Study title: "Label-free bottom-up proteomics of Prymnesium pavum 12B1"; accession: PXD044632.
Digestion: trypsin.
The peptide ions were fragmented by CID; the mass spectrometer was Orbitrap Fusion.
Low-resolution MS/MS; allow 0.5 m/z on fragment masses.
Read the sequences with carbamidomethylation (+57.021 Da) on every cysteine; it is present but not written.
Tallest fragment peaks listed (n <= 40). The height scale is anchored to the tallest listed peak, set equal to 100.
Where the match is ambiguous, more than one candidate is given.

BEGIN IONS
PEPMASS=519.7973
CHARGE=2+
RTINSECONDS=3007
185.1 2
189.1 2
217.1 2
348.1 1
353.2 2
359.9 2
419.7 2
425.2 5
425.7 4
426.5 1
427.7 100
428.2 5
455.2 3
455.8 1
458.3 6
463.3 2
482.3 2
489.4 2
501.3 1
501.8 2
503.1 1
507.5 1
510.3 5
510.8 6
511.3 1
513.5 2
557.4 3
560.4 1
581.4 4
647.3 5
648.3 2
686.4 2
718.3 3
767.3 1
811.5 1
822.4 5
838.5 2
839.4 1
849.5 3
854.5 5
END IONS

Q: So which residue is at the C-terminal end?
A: Arginine, i.e. R.

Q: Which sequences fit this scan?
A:
#1 IAPAEVPSVR (prob. 0.99)

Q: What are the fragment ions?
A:
458.3: y4
557.4: y5
686.4: y6
854.5: y8
427.7: y8(2+)
482.3: b5
581.4: b6

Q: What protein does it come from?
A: Histidinol dehydrogenase (AB1Y20_020653, A0AB34JVT2), residues 5 to 14.

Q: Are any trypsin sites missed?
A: No site was missed.